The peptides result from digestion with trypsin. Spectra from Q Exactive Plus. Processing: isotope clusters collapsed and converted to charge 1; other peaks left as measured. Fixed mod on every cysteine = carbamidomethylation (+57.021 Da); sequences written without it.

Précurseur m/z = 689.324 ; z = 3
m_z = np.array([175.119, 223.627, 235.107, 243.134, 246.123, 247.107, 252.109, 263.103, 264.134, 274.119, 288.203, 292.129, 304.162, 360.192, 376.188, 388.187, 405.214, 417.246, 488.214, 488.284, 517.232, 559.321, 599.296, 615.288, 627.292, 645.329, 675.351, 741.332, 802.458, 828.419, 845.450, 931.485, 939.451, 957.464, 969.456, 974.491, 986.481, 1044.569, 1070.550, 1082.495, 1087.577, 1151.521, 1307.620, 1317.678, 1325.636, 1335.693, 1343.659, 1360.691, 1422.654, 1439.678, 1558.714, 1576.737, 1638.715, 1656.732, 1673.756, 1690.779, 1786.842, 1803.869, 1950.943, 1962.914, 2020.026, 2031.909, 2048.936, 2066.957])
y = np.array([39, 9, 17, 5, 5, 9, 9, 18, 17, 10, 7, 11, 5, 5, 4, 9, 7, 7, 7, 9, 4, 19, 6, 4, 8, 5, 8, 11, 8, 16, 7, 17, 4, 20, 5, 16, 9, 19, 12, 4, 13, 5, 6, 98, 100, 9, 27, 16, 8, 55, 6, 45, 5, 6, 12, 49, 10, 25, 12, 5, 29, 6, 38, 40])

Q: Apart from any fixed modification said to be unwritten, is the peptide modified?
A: Nope.

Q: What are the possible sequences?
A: DFLNHNPQNPAWADRDR (prob. 0.99)

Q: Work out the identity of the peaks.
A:
  175.119 y(1)
  223.627 y(3) 2+
  235.107 a(2)
  252.109 NH internal
  263.103 b(2)
  376.188 b(3)
  599.296 a(5)
  615.288 y(5)-NH3
  627.292 b(5)
  741.332 b(6)
  969.456 y(8)-NH3
  986.481 y(8)
  1307.620 y(11)-H2O
  1325.636 y(11)
  1422.654 y(12)-NH3
  1439.678 y(12)
  1558.714 y(13)-H2O
  1576.737 y(13)
  1673.756 y(14)-NH3
  1690.779 y(14)
  1786.842 y(15)-NH3
  1803.869 y(15)
  1950.943 y(16)

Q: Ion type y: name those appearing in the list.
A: y1, y3, y8, y11, y12, y13, y14, y15 and y16.

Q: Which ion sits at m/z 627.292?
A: m/z 627.292 = b(5); the first 5 residues (DFLNH), charge 1+.

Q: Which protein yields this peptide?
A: Transketolase (tkt, A0A330GKW5), residues 43 to 59; it is shared, with other genes numbering 2.

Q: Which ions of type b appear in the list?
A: b2, b3, b5 and b6.